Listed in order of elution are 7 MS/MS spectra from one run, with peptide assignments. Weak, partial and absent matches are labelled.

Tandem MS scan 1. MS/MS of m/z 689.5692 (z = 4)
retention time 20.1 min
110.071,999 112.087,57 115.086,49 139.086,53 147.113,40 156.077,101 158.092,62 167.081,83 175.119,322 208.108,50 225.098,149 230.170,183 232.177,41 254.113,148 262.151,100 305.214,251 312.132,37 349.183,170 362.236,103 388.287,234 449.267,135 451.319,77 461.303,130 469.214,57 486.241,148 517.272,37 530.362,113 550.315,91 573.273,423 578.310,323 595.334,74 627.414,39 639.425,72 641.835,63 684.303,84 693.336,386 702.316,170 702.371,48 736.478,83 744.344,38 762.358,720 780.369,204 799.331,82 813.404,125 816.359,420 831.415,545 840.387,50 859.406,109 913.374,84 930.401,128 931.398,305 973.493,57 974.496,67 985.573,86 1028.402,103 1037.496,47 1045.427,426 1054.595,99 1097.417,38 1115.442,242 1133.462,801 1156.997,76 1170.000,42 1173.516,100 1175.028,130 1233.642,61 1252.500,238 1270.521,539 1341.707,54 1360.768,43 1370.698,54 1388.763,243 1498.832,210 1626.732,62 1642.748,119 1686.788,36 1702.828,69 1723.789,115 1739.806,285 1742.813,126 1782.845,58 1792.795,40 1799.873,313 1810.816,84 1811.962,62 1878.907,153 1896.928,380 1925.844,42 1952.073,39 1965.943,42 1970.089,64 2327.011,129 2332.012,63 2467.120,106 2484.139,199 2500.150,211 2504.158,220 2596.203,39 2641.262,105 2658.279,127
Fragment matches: 110.071 -> immonium H, 112.087 -> immonium R-NH3, 158.092 -> y(1)-NH3, 175.119 -> y(1), 225.098 -> SH internal, 262.151 -> y(2), 305.214 -> intact tag, 312.132 -> SHS internal, 349.183 -> y(3), 362.236 -> b(1), 449.267 -> b(2), 469.214 -> y(4)-NH3, 486.241 -> y(4), 530.362 -> PK[TMTpro] internal, 550.315 -> a(3), 573.273 -> y(5), 578.310 -> b(3), 627.414 -> PPK[TMTpro] internal, 684.303 -> y(6)-H2O, 693.336 -> b(4), 702.316 -> y(6), 762.358 -> b(5)-H2O, 780.369 -> b(5), 799.331 -> y(7)-NH3, 816.359 -> y(7), 859.406 -> b(6)-H2O, 913.374 -> y(8)-NH3, 930.401 -> y(8), 1028.402 -> y(9)-NH3, 1045.427 -> y(9), 1388.763 -> b(8)-H2O
Shortlist:
- [TMTpro]-GSEDSPPK[TMTpro]HS[Phospho]N[Deamidated]NNESHSSR: leaning
- [TMTpro]-GSEDSPPK[TMTpro]HS[Phospho]NN[Deamidated]NESHSSR: doubtful
Observed mass: 2754.248 Da

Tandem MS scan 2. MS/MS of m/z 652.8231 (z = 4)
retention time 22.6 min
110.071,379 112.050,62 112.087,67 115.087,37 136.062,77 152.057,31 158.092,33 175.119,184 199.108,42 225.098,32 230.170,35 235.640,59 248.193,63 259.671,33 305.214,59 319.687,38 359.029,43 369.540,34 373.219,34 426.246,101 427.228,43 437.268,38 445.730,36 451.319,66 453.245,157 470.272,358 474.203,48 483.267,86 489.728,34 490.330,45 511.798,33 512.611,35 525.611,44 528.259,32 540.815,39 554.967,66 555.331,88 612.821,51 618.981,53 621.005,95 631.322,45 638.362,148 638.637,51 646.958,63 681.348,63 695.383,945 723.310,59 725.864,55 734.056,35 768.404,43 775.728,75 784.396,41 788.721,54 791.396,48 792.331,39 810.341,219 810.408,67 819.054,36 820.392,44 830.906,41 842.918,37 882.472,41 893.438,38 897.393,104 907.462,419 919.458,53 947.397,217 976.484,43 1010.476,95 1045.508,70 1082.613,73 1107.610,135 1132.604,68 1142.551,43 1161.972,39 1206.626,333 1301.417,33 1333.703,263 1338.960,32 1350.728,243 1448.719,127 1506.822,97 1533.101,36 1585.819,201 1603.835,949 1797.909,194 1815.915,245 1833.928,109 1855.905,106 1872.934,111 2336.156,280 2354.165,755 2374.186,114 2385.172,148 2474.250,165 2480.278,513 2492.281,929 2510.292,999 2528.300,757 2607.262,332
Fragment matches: 110.071 -> immonium H, 112.087 -> immonium R-NH3, 158.092 -> y(1)-NH3, 175.119 -> y(1), 235.640 -> y(4)^2, 259.671 -> b(2)^2, 305.214 -> intact tag, 319.687 -> y(6)^2, 373.219 -> y(3), 453.245 -> y(4)-NH3, 470.272 -> y(4), 483.267 -> b(11)^3, 638.362 -> y(6), 638.637 -> b(15)^3, 695.383 -> y(7), 810.408 -> y(8), 907.462 -> y(9), 976.484 -> y(10)-H3PO4, 1107.610 -> b(8)-NH3, 1333.703 -> b(10)-NH3, 1350.728 -> b(10), 1603.835 -> b(13)-H3PO4, 1815.915 -> b(15)-H3PO4, 1855.905 -> y(19)-H3PO4, 1872.934 -> b(16)-H3PO4
Shortlist:
- [TMTpro]-RGHAGGQRPEPSS[Phospho]PDGPAPPTR: fairly confident
- [TMTpro]-RGHAGGQRPEPS[Phospho]SPDGPAPPTR: doubtful
Monoisotopic mass: 2607.2628 Da
Observed mass: 2607.263 Da
Stretches of unproven order: R1-G2, H3-E10, S12-S13, P17-A18, P20-T21

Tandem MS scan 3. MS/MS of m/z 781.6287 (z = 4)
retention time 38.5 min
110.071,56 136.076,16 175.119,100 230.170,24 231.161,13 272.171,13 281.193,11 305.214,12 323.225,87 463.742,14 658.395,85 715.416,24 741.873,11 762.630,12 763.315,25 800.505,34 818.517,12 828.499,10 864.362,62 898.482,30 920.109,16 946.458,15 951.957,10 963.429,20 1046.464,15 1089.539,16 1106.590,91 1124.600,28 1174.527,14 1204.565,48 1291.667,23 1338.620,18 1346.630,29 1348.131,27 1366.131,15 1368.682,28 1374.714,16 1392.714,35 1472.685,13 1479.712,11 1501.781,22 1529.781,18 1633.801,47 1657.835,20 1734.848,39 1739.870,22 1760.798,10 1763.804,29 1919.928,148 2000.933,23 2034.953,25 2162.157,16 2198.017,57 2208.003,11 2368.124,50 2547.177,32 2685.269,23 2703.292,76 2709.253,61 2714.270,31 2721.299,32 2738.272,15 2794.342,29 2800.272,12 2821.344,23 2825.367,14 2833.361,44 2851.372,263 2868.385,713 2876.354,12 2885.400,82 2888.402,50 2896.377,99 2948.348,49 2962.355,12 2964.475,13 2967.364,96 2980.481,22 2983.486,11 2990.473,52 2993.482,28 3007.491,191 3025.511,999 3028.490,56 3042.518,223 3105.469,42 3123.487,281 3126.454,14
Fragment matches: -
Shortlist: none found
Observed mass: 3122.486 Da

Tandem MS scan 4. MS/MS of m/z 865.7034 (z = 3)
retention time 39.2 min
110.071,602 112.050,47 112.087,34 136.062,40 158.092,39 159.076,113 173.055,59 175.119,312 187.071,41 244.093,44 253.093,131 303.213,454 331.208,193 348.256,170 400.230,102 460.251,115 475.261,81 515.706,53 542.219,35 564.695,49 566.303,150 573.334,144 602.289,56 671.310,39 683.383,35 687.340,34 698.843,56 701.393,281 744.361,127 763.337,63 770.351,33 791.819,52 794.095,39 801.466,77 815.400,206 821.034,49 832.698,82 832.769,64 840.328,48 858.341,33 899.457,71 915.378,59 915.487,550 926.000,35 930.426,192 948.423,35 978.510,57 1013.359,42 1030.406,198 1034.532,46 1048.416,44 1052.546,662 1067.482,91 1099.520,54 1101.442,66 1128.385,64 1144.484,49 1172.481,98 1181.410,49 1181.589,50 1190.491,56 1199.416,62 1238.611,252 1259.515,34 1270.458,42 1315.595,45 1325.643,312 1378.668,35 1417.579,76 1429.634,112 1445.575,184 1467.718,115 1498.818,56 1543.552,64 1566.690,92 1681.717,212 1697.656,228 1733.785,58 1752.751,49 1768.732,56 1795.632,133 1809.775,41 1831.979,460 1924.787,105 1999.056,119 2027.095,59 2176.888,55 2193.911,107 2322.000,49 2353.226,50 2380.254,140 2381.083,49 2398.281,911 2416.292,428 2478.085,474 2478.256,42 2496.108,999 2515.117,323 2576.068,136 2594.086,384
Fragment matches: -
Shortlist: no confident match
Observed mass: 2594.088 Da

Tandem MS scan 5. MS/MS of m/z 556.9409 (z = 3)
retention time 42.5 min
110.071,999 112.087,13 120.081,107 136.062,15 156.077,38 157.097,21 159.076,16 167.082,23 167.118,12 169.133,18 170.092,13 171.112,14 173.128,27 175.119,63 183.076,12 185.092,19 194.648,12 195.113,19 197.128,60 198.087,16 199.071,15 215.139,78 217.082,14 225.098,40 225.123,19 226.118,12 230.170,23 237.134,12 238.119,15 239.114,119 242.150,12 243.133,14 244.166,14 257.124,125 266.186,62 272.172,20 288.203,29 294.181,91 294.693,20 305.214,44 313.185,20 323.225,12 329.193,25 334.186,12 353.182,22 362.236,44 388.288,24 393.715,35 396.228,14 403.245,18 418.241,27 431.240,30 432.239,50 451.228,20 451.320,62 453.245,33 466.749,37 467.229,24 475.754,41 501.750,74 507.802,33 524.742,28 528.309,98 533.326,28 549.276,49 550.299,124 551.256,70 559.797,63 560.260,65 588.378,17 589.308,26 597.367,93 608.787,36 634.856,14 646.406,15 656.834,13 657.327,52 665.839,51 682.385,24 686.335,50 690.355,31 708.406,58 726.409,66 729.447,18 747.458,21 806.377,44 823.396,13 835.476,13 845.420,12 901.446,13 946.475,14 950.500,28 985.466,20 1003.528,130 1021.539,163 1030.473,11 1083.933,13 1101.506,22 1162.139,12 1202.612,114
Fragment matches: 110.071 -> immonium H, 159.076 -> SA internal, 167.118 -> PP-CO internal, 169.133 -> PV-CO internal, 195.113 -> PP internal, 197.128 -> PV internal, 225.098 -> HS internal, 237.134 -> VH internal, 239.114 -> y(2)-H2O, 257.124 -> y(2), 294.181 -> PPV internal, 305.214 -> intact tag, 334.186 -> PVH internal, 353.182 -> SAPP internal, 362.236 -> b(1), 431.240 -> PPVH internal, 432.239 -> b(6)-H3PO4^2, 453.245 -> y(4), 475.754 -> b(7)-H3PO4^2, 524.742 -> b(7)^2, 528.309 -> b(3)-H3PO4, 550.299 -> y(5), 559.797 -> b(9)-H3PO4^2, 560.260 -> b(8)^2, 608.787 -> b(9)^2, 690.355 -> y(7)-H2O, 726.409 -> b(5)-H3PO4, 806.377 -> b(5)-H2O, 845.420 -> y(8), 946.475 -> y(9), 950.500 -> b(7)-H3PO4, 1021.539 -> b(8)-H3PO4, 1030.473 -> b(7)-H2O, 1101.506 -> b(8)-H2O
Shortlist:
- [TMTpro]-GPS[Phospho]PTHSAPPVHT: confident
Monoisotopic mass: 1667.7993 Da
Observed mass: 1667.801 Da
Stretches of unproven order: P2-P4, H6-S7, P10-V11, H12-T13

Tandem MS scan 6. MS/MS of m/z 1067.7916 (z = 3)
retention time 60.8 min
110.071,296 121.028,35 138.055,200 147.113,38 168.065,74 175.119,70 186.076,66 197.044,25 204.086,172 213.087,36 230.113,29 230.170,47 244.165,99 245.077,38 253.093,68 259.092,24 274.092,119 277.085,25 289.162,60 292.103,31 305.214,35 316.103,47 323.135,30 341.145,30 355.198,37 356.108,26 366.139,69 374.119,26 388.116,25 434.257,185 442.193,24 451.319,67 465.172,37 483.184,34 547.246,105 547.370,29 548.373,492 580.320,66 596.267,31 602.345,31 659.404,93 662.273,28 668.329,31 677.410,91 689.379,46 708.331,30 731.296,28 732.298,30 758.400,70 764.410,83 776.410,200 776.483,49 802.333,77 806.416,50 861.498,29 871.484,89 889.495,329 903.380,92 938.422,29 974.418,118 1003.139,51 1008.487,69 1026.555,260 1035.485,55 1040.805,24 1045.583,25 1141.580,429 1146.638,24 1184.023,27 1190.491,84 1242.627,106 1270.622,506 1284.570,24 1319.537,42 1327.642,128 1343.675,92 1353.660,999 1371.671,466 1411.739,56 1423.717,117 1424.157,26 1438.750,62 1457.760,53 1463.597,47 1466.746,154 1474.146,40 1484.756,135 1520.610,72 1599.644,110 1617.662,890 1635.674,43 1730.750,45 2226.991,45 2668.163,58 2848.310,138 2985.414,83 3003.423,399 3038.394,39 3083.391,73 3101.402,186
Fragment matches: 110.071 -> immonium H, 175.119 -> y(1), 245.077 -> DE internal, 253.093 -> HD internal, 259.092 -> EE internal, 289.162 -> y(2), 305.214 -> intact tag, 356.108 -> DEE-H2O internal, 374.119 -> DEE internal, 434.257 -> b(1), 483.184 -> HDET internal, 547.246 -> y(4), 602.345 -> b(3), 662.273 -> y(5), 689.379 -> b(4), 731.296 -> y(6)-H3PO4, 732.298 -> y(14)-H3PO4^2, 758.400 -> b(5)-H2O, 776.410 -> b(5), 802.333 -> y(7)-H3PO4, 861.498 -> a(6), 871.484 -> b(6)-H2O, 889.495 -> b(6), 903.380 -> y(8)-H3PO4, 974.418 -> y(9)-H3PO4, 1026.555 -> b(7), 1141.580 -> b(8), 1190.491 -> y(11)-H3PO4, 1242.627 -> a(9), 1270.622 -> b(9), 1319.537 -> y(12)-H3PO4, 1343.675 -> a(10), 1353.660 -> b(10)-H2O, 1371.671 -> b(10), 1463.597 -> y(14)-H3PO4, 1466.746 -> b(11)-H2O, 1484.756 -> b(11), 1520.610 -> y(15)-H3PO4, 1617.662 -> y(16)-H3PO4, 1730.750 -> y(17)-H3PO4, 2668.163 -> y(26)-H3PO4
Shortlist:
- [TMTpro]-EPASSIHDETLPGGSESEATAS[Phospho]DEENR isolated at M+2: fairly confident
Monoisotopic mass: 3198.3799 Da
Observed mass: 3200.353 Da (M+2 peak)
Stretches of unproven order: P2-A3, P12-S22

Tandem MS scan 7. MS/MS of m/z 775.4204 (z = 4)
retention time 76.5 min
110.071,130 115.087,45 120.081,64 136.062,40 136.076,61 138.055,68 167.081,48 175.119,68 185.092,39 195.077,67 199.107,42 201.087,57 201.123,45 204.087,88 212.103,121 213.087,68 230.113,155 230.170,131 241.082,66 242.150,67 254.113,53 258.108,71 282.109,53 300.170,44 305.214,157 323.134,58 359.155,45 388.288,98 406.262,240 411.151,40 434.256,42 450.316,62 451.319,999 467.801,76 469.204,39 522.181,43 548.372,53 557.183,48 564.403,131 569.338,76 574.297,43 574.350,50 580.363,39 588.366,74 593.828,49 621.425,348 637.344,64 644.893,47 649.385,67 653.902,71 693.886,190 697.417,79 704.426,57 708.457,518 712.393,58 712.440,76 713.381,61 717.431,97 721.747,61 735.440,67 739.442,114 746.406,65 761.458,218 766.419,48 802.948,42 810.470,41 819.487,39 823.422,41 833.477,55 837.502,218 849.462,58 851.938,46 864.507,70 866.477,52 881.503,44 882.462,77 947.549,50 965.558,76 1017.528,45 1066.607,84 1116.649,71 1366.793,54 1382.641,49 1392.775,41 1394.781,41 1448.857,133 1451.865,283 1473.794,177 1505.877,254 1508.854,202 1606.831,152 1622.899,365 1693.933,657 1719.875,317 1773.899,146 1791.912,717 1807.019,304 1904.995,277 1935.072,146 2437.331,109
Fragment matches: 201.123 -> SL internal, 212.103 -> QT-H2O internal, 230.113 -> QT internal, 242.150 -> IQ internal, 258.108 -> QE internal, 305.214 -> intact tag, 359.155 -> TQE internal, 451.319 -> y(1), 467.801 -> b(3)-H3PO4^2, 564.403 -> y(2), 593.828 -> b(5)-H2O^2, 621.425 -> y(3), 637.344 -> b(6)-H2O^2, 653.902 -> b(7)-H3PO4^2, 693.886 -> b(7)-H2O^2, 697.417 -> b(8)-H3PO4^2, 708.457 -> y(4), 746.406 -> b(8)^2, 819.487 -> y(5)-H2O, 823.422 -> b(10)-H2O^2, 837.502 -> y(5), 851.938 -> b(11)-H2O^2, 947.549 -> y(6)-H2O, 965.558 -> y(6), 1066.607 -> y(7), 1473.794 -> b(8)-H2O, 1508.854 -> b(9)-H3PO4, 1606.831 -> b(9), 1622.899 -> b(11)-H3PO4, 1693.933 -> b(12)-H3PO4, 1773.899 -> b(12)-H2O, 1791.912 -> b(12), 1807.019 -> b(13)-H3PO4, 1904.995 -> b(13), 1935.072 -> b(14)-H3PO4
Shortlist:
- [TMTpro]-QK[TMTpro]S[Phospho]ATSLSN[Deamidated]GGAIQTQESGIK[TMTpro]: fairly confident
Monoisotopic mass: 3097.6478 Da
Observed mass: 3097.652 Da
Stretches of unproven order: Q1-S8, G10-A12

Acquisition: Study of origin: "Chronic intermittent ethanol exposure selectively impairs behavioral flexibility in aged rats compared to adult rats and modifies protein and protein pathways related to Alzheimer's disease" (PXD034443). Derived from Rattus norvegicus. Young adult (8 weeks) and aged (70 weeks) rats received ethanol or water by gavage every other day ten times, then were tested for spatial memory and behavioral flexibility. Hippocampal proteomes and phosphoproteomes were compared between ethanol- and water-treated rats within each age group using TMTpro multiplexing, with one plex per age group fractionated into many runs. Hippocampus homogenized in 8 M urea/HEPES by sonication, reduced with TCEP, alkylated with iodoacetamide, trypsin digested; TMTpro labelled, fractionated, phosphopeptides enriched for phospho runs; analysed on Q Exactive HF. Sample conditions: material: hippocampus; time: young adult (8 weeks old at start); extract: phosphopeptide enrichment; tmt mix: ethanol gavage and water gavage rats; fraction: 3. Proteolysis: trypsin. These spectra were measured on Q Exactive HF.